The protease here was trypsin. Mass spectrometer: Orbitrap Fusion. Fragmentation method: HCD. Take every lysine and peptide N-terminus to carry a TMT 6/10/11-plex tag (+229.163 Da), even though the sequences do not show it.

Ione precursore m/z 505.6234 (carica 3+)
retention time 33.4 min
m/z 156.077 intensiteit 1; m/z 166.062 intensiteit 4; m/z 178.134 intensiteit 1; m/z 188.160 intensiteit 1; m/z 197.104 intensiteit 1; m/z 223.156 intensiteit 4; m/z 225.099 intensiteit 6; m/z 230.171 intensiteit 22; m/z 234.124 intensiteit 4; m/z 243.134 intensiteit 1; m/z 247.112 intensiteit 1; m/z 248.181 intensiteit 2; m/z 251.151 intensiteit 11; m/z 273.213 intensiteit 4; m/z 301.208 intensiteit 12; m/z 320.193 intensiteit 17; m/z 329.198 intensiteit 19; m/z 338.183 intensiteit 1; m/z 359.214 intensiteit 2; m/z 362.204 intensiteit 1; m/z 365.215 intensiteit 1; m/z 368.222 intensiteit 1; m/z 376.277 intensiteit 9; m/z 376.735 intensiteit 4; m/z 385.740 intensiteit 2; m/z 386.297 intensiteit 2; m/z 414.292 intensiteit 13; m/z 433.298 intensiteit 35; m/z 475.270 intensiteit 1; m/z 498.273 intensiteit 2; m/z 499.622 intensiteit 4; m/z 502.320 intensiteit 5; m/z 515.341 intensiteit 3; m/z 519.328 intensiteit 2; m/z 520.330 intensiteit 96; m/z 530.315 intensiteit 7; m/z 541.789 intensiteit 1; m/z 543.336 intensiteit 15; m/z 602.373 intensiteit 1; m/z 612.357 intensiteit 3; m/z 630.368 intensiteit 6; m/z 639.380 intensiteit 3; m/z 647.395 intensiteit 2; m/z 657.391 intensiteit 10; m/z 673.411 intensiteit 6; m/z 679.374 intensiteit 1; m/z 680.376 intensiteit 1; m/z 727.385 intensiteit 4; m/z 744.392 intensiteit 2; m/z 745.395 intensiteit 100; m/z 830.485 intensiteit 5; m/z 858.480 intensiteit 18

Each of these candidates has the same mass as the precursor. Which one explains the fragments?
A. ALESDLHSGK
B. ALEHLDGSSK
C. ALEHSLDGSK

ALESDLHSGK, choice A.

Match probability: 0.99
Ion assignments:
376.277,y1+ +K
433.298,y2+ +G
520.330,y3+ +S
657.391,y4+ +H
329.198,y4++
385.740,y5++ +L
301.208,b1+ +A
414.292,b2+ +L
543.336,b3+ +E
630.368,b4+ +S
745.395,b5+ +D
858.480,b6+ +L
498.273,b7++ +H
541.789,b8++ +S
502.320,y3-H2O+
639.380,y4-H2O+
320.193,y4-H2O++
376.735,y5-H2O++
612.357,b4-H2O+
727.385,b5-H2O+
273.213,a1+
386.297,a2+
515.341,a3+
602.373,a4+
830.485,a6+
499.622,parent-H2O+++
197.104,HS-CO internal
223.156,LH-CO internal
225.099,HS internal
243.134,LE internal
251.151,LH internal
338.183,LHS internal
230.171,cleaved tag